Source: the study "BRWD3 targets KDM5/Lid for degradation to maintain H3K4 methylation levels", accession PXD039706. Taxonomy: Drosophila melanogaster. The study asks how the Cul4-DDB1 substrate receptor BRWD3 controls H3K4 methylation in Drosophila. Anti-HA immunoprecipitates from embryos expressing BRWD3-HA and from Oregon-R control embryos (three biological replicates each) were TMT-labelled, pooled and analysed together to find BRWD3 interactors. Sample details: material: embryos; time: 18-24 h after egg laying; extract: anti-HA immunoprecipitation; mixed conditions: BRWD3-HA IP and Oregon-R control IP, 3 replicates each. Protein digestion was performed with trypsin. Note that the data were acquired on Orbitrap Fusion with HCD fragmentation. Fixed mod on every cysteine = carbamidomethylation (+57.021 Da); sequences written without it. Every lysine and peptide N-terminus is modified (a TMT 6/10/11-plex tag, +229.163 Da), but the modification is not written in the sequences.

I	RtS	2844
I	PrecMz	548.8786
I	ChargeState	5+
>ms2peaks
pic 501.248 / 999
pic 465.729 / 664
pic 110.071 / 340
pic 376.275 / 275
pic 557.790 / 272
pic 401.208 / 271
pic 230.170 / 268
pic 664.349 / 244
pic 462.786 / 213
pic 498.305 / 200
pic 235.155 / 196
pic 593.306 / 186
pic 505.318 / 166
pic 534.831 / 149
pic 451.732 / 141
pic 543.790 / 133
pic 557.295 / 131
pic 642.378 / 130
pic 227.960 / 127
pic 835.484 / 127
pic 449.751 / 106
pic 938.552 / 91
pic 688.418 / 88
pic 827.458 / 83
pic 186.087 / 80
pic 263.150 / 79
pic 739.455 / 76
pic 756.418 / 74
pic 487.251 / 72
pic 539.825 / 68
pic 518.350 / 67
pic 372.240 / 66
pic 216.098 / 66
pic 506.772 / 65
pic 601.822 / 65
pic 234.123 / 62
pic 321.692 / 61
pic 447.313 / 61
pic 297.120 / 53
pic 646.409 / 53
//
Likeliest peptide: FTADHEALAQEGQTNAANHEK, 99%
Modified residues: only the fixed ones | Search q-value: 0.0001 | Protein match: Ubiquitin carboxyl-terminal hydrolase (Uch, P35122) | Residues: 140-160 | Order not fixed by the main ion series: F1-D4, Q10-Q13
Annotated peaks:
mz,ion
501.25,b7²⁺
465.73,b6²⁺
110.07,imm H
376.28,y1
557.79,b8²⁺
401.21,b5²⁺
230.17,whole tag
664.35,b4
593.31,b9²⁺
505.32,y2
557.30,y8²⁺
642.38,y3
449.75,y6²⁺
827.46,y5
186.09,internal GQ
756.42,y4
216.10,internal TN
506.77,y7²⁺
321.69,y3²⁺